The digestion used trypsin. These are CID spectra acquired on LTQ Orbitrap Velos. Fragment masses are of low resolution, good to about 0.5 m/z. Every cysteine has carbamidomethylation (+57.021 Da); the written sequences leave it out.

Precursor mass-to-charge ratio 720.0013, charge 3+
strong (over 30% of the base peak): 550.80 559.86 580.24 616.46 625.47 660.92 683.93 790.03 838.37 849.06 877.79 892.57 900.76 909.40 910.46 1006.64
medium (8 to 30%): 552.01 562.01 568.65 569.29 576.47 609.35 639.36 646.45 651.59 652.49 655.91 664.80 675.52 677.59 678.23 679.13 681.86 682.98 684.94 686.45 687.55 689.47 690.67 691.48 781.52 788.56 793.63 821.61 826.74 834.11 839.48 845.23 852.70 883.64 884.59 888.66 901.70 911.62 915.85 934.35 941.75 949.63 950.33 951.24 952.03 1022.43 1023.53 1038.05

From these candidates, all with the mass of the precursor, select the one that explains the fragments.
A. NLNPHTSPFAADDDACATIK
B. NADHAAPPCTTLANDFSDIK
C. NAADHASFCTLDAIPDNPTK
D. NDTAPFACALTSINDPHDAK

B fits best.

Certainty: 0.99
Identified fragments:
580.24,b6
609.35,y5
625.47,b12^2
660.92,b13^2
790.03,y14^2
838.37,y7
839.48,y7 isotope
849.06,b16^2
892.57,b17^2
909.40,y8
910.46,y8 isotope
934.35,b9
1006.64,b19^2
1022.43,y9 or y19^2